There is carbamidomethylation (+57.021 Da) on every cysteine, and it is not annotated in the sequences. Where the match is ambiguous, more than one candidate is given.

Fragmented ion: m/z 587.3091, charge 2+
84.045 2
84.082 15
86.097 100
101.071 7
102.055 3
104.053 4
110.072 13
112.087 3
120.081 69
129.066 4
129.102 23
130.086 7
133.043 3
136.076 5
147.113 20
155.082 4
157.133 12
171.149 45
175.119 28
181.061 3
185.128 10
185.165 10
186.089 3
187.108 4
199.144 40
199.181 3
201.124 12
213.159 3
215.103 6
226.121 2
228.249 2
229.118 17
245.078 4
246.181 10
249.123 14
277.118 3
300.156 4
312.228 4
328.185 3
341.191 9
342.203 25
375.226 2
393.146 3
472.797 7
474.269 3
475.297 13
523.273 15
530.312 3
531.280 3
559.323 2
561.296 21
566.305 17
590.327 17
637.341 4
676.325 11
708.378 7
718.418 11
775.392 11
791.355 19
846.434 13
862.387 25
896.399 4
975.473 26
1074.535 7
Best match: VVLADDSPTTR
Confidence in the match: 99%
Molecular formula: C49H84N14O19; Matched intensity: 46%; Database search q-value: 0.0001; Species: Myxococcus xanthus; Order not shown by the fragments: P8-T10
Peaks accounted for: {"imm. L/I": 86.10, "a2": 171.15, "b2": 199.14, "y1": 175.12, "y9": 975.47, "y8": 862.39, "y5": 561.30, "y7": 791.36, "internal-LA-CO": 157.13, "y6": 676.33, "internal-LA": 185.13, "internal-VL-CO": 185.17, "y10": 1074.54, "b3": 312.23, "internal-LAD": 300.16, "internal-VL": 213.16, "imm. R-NH3": 112.09, "y4": 474.27}

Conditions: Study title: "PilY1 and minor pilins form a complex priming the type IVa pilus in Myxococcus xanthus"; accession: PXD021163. Source species: Myxococcus xanthus DK 1622. Sample conditions: strain: DK1622 derivative. The digesting enzyme was trypsin. Instrument of acquisition: Q Exactive.